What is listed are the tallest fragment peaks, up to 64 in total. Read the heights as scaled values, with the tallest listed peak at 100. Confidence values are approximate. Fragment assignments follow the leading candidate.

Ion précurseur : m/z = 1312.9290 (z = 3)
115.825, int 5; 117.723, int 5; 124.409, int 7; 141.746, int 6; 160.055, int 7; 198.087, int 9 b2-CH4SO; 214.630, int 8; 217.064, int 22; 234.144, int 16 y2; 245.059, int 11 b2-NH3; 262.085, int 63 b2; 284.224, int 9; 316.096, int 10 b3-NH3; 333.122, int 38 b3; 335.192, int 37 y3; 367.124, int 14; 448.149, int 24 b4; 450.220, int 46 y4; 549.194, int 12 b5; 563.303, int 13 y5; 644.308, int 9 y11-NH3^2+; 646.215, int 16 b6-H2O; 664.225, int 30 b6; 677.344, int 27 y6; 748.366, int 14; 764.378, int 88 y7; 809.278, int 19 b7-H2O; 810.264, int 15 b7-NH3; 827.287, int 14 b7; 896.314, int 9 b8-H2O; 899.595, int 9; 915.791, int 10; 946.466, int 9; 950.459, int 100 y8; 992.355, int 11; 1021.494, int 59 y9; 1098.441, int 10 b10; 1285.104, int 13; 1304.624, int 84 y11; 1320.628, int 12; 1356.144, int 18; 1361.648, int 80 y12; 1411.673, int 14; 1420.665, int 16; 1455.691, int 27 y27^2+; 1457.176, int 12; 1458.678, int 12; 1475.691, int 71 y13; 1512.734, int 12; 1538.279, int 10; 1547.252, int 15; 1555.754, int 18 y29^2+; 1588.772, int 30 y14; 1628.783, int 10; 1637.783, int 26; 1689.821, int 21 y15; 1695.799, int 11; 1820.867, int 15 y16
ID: M[Oxidation]NADTDYSIAEAAFNKGETAMTINGPWAWSNIDTSK, probability 0.99
Molecular formula: C170H254N44O60S2; Error: +0.8 ppm; Share of listed intensity explained: 76%; Bond coverage: 22 of 35; Termini: one end was not made by the enzyme

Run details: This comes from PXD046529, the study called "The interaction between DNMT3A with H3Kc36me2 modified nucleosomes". This sample is of Homo sapiens origin. Experimental condition: material: recombinant DNMT3A1 (1-427) in complex with H3Kc36me2 nucleosomes; treatment: EDC/sulfo-NHS cross-linking; extract: gel bands above DNMT3A1 1-427, tryptic digest. enzyme=trypsin. For these measurements the instrument was Orbitrap Fusion Lumos.